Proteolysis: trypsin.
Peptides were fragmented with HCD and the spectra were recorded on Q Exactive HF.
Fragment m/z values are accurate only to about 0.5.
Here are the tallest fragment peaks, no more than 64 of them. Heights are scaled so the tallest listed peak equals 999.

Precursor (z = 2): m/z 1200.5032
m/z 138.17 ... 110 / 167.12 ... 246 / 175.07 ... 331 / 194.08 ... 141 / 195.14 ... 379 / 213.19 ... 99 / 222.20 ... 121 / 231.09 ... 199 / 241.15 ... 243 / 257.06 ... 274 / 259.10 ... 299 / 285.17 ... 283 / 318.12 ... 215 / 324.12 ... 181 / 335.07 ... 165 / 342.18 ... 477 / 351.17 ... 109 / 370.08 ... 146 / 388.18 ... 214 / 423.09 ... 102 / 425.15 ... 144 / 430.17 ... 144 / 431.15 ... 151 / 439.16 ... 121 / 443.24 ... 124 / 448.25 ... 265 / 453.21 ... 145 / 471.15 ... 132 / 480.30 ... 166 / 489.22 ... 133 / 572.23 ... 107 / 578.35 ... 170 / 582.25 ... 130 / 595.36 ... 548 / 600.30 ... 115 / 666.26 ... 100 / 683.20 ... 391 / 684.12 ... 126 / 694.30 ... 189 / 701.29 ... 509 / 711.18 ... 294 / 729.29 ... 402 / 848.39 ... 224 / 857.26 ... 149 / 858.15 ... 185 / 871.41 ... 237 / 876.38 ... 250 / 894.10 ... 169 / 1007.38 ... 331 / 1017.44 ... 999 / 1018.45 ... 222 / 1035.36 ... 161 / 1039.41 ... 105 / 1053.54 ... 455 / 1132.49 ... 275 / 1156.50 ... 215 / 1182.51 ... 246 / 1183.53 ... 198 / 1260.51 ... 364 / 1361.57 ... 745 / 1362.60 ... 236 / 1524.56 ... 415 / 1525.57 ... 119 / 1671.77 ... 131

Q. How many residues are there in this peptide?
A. A total of 18 residues.

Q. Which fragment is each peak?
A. [(175.07, "y1"), (335.07, "y2"), (448.25, "y3"), (595.36, "y4"), (694.30, "y5"), (1017.44, "y7"), (1132.49, "y8"), (1260.51, "y9"), (1361.57, "y10"), (1524.56, "y11"), (1671.77, "y12"), (1007.38, "y15 2+"), (259.10, "b2"), (388.18, "b3"), (729.29, "b6"), (876.38, "b7"), (1039.41, "b8"), (318.12, "y2-NH3"), (430.17, "y3-H2O"), (431.15, "y3-NH3"), (578.35, "y4-NH3"), (241.15, "b2-H2O"), (370.08, "b3-H2O"), (711.18, "b6-H2O"), (231.09, "a2"), (701.29, "a6"), (848.39, "a7"), (1018.45, "y7 13C"), (1362.60, "y10 13C")]

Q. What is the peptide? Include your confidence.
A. EEEFGHFYTQDC[Carbamidomethyl]YVFLC[Carbamidomethyl]R - 0.99

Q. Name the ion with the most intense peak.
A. The peak at m/z 1017.44 is the ion y7, which here means the last 7 residues (CYVFLCR), charge 1+.

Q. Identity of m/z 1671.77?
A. At m/z 1671.77: y12, corresponding to the last 12 residues (FYTQDCYVFLCR), charge 1+.

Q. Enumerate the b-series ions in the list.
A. b2, b3, b6, b7 and b8.